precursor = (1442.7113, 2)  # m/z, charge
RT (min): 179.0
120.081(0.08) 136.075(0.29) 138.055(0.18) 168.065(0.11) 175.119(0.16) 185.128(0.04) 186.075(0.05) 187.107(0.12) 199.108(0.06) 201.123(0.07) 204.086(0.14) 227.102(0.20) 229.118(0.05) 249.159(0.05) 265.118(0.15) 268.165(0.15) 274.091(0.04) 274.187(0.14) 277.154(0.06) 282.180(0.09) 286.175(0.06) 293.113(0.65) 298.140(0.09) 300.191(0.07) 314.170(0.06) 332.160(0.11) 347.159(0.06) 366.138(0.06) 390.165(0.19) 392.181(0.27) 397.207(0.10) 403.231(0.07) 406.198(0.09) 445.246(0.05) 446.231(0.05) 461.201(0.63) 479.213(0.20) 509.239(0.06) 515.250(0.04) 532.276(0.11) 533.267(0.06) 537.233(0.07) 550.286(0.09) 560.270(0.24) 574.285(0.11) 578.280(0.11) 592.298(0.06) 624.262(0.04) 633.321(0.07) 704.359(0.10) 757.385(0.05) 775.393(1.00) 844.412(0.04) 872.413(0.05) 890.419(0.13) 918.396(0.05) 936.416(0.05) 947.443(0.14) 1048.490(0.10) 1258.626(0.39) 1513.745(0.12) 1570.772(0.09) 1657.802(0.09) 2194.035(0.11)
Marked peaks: y1 +R at 175.119; y2 +V at 274.187; y3 +E at 403.231; y4 +E at 532.276; y5 +T at 633.321; y6 +A at 704.359; y7 +A at 775.393; y8 +N(+0.98) at 890.419; y9 +G at 947.443; y10 +T at 1048.490; y12 +PL at 1258.626; y15 +PGT at 1513.745; y15++ at 757.385; y16 +G at 1570.772; y17 +S at 1657.802; y21 at 2194.035; b2 +YE at 293.113; b3 +V at 392.181; b4 +S at 479.213; b5 +V at 578.280; y4-NH3 at 515.250; y8-H2O at 872.413; b4-H2O at 461.201; b5-H2O at 560.270; a2 at 265.118; a5 at 550.286; int. VS at 187.107; int. TP at 199.108; int. EV-CO at 201.123; int. PE at 227.102; int. EV at 229.118; int. VSV-H2O at 268.165; int. SVI-H2O at 282.180; int. VSV at 286.175; int. SVI at 300.191; int. PEY at 390.165; int. PEYF at 537.233; int. PEYFS at 624.262; imm. F at 120.081; imm. Y at 136.075
Proposed peptide: YEVSVIPEYFSGPGTPLTGN(+0.98)AATEEVR
ID confidence: 99%
Precursor mass error: +9.2 ppm
Protein match: Collagen alpha-1(XII) chain (COL12A1, Q99715)
Protein positions: 788-814
Species: Homo sapiens
Measured neutral mass: 2883.408 Da
Order not fixed by the main ion series: Y1-E2, P7-F10, P13-T15, P16-L17

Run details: The biological material was derived from Homo sapiens. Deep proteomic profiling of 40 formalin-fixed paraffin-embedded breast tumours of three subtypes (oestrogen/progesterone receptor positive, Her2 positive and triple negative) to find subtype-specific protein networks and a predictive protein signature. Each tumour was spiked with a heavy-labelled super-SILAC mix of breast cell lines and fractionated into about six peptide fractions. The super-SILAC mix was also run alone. The proteins were cleaved with trypsin. Fragmentation method: HCD.